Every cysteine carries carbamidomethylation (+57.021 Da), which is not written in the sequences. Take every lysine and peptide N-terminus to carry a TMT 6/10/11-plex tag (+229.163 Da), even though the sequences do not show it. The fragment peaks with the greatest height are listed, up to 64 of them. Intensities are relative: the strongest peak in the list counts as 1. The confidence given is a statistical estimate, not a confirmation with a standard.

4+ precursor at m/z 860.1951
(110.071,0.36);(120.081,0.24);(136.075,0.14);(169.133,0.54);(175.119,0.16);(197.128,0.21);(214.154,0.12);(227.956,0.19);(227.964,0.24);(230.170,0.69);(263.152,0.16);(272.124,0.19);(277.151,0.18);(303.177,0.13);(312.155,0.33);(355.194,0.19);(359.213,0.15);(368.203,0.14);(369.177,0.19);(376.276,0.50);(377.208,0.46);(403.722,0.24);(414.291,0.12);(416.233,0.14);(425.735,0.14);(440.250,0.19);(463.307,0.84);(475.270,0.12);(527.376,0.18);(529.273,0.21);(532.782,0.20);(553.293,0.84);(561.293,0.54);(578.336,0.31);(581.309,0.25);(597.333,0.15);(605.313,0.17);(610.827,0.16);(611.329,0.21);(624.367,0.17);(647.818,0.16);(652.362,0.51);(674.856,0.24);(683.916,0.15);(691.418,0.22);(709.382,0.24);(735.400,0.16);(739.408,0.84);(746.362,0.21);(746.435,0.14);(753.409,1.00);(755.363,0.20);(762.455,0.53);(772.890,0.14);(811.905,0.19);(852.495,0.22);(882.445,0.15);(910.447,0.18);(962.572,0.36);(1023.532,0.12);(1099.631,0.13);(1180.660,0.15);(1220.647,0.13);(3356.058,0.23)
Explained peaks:
| m/z | ion |
|---|---|
| 376.276 | y1 +K |
| 463.307 | y2 +S |
| 578.336 | y3 +D |
| 691.418 | y4 +I |
| 762.455 | y5 +A |
| 962.572 | y7 +TV |
| 1099.631 | y8 +H |
| 772.890 | y12++ |
| 359.213 | b1 +E |
| 416.233 | b2 +G |
| 553.293 | b3 +H |
| 277.151 | b3++ |
| 652.362 | b4 +V |
| 753.409 | b5 +T |
| 377.208 | b5++ |
| 425.735 | b6++ +P |
| 475.270 | b7++ +V |
| 532.782 | b8++ +D |
| 561.293 | b9++ +G |
| 1220.647 | b10 +V |
| 610.827 | b10++ |
| 674.856 | b11++ +Q |
| 735.400 | b5-H2O |
| 368.203 | b5-H2O++ |
| 624.367 | a4 |
| 169.133 | internal PV-CO |
| 197.128 | internal PV |
| 272.124 | internal VDG |
| 312.155 | internal PVD |
| 369.177 | internal PVDG |
| 110.071 | Imm-H |
| 120.081 | Imm-F |
| 230.170 | whole tag |
| 611.329 | b10++ M+1 |
Candidate sequences:
* EGHVTPVDGVQIVDFACGNNHTVAIDSK (0.99)
Mods: only the fixed ones
Formula: C143[13C]8H239N39[15N]2O48S
Monoisotopic mass: 3436.7451 Da
Bonds covered: 19 of 27
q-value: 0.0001
From protein: CG9135 protein (Dmel\CG9135, Q9VMI5)
Organism: Drosophila melanogaster
Observed mass: 3436.751 Da

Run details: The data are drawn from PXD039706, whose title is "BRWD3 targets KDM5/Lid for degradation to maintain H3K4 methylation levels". The sample originates from Drosophila melanogaster. Recorded for this sample: material: embryos; time: 18-24 h after egg laying; extract: anti-HA immunoprecipitation; mixed conditions: BRWD3-HA IP and Oregon-R control IP, 3 replicates each. Digestion enzyme: trypsin. Mass spectrometer: Orbitrap Fusion. Fragmentation method: HCD.